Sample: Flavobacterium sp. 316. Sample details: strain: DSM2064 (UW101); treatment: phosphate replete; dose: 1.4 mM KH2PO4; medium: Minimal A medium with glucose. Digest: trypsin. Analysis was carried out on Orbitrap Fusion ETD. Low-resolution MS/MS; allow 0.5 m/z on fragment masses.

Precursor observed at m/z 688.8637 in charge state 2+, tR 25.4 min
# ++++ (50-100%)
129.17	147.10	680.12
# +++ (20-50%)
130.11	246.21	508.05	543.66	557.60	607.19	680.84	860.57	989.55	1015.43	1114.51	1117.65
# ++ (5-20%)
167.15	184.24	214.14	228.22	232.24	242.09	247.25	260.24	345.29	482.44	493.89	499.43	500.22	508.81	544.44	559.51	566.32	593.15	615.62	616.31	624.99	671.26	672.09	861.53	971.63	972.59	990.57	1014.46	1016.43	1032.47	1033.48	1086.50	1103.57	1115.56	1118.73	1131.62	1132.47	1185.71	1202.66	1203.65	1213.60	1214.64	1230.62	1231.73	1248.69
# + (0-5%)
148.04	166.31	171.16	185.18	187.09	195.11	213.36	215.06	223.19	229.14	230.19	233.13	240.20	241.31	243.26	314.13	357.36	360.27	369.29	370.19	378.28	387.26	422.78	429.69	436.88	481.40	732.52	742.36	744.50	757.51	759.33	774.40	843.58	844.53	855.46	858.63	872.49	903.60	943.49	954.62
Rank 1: QMKETREEVVK [99%]
PTMs: none | Formula: C57H101N17O20S | Share of listed intensity explained: 62% | Backbone bonds with an ion: 9 of 10 | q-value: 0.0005 | Observed mass: 1375.713 Da | Stretches of unproven order: T5-R6
Assigned peaks: 129.17 y1-H2O, 147.10 y1, 228.22 y2-H2O, 232.24 a2, 242.09 b2-H2O, 246.21 y2, 260.24 b2, 345.29 y3, 360.27 a3, 370.19 b3-H2O, 559.51 y9++, 624.99 y10++, 680.12 prec-H2O++, 680.84 prec-NH3++, 742.36 y6-NH3, 757.51 b6-NH3, 774.40 b6, 843.58 y7-NH3, 860.57 y7, 861.53 y7 M+1, 903.60 b7, 971.63 y8-H2O, 989.55 y8, 990.57 y8 M+1, 1014.46 b8-H2O, 1015.43 b8-NH3, 1016.43 b8-NH3 M+1, 1032.47 b8, 1033.48 b8 M+1, 1103.57 a9, 1114.51 b9-NH3, 1115.56 b9-NH3 M+1, 1117.65 y9, 1118.73 y9 M+1, 1131.62 b9, 1132.47 b9 M+1, 1202.66 a10, 1213.60 b10-NH3, 1214.64 b10-NH3 M+1, 1230.62 b10, 1231.73 b10 M+1, 1248.69 y10